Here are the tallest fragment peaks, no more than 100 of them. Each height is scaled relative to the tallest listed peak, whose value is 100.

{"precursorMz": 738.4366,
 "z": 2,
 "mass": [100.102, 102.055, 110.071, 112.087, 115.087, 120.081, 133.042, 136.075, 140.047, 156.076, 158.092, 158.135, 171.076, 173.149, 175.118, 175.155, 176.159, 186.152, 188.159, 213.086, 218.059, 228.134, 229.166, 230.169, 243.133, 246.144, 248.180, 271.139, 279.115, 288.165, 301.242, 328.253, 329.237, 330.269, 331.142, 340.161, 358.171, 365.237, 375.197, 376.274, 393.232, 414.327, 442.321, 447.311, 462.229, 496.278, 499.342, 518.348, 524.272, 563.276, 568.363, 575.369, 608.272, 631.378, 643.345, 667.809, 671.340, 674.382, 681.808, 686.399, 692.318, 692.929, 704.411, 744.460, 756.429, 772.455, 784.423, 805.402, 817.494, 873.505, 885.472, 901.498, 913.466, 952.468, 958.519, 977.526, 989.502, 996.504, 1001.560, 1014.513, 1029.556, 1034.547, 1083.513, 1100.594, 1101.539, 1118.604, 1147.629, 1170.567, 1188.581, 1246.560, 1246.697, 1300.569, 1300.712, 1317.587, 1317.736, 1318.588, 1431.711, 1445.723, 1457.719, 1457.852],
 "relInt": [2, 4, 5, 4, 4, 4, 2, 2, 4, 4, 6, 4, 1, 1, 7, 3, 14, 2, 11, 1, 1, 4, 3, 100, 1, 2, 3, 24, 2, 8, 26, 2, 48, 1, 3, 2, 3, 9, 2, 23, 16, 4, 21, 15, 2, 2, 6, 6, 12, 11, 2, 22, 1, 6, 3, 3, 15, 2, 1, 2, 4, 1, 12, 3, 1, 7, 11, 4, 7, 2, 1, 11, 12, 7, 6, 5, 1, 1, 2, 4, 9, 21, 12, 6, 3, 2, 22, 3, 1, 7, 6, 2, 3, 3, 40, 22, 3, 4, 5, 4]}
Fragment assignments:
y1+	376.274
y2+	447.311
y3+	518.348
y4+	575.369
y5+	704.411
y6+	817.494
y7+	977.526
y8+	1034.547
y9+	1147.629
b1+	329.237
b2+	442.321
b3+	499.342
b5+	772.455
b6+	901.498
b7+	958.519
b8+	1029.556
b9+	1100.594
y5-H2O+	686.399
a1+	301.242
a2+	414.327
a5+	744.460
a6+	873.505
a8+	1001.560
internal IGC[Carbamidomethyl]	331.142
immonium E	102.055
immonium C(cam)	133.042
tag ion	230.169
Likeliest peptide: [TMT6plex]-VIGC[Carbamidomethyl]LEGAAK[TMT6plex]
How sure: firm
Theoretical neutral mass: 1474.8583 Da | Share of listed intensity explained: 50% | Backbone bonds with an ion: 9 of 9 | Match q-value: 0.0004 | Protein: Peptidase M20 domain-containing protein 2 (NEMVEDRAFT_v1g132910, A7SUT4) | Neutral mass: 1474.859 Da | Stretches of unproven order: none

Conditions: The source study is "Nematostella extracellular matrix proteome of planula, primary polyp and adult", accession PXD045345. The sample derives from Nematostella vectensis. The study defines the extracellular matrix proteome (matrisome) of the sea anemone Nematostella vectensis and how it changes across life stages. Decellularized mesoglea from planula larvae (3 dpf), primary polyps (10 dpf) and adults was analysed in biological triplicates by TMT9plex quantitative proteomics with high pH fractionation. Conditions of this sample: material: decellularized mesoglea (extracellular matrix). The digest was prepared with trypsin. The peptides were measured on Q Exactive.